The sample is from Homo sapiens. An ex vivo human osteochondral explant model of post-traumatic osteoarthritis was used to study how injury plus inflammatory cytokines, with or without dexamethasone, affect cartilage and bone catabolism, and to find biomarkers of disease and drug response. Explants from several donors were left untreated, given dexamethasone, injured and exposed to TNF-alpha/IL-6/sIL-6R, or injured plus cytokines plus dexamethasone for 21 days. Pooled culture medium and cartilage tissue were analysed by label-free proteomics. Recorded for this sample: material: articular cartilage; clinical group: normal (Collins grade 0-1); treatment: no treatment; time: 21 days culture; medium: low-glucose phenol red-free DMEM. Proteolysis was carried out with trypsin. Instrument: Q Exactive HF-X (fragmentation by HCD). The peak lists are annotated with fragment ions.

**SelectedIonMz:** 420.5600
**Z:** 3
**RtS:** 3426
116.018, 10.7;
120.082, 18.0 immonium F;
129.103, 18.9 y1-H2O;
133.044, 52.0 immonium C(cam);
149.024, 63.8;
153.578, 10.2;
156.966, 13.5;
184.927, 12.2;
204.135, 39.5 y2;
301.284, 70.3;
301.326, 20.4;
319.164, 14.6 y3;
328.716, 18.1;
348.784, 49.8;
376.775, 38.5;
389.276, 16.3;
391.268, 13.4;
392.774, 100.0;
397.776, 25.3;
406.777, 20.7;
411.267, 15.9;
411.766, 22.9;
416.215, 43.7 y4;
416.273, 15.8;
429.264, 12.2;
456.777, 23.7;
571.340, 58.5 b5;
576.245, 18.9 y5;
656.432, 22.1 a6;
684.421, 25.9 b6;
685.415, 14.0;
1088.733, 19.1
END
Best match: FRIPGLC[Carbamidomethyl]PDGK (high, 99%)
Mass error: +7.1 ppm
Share of listed intensity explained: 34%
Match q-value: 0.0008
Species: Homo sapiens
Observed mass: 1258.658 Da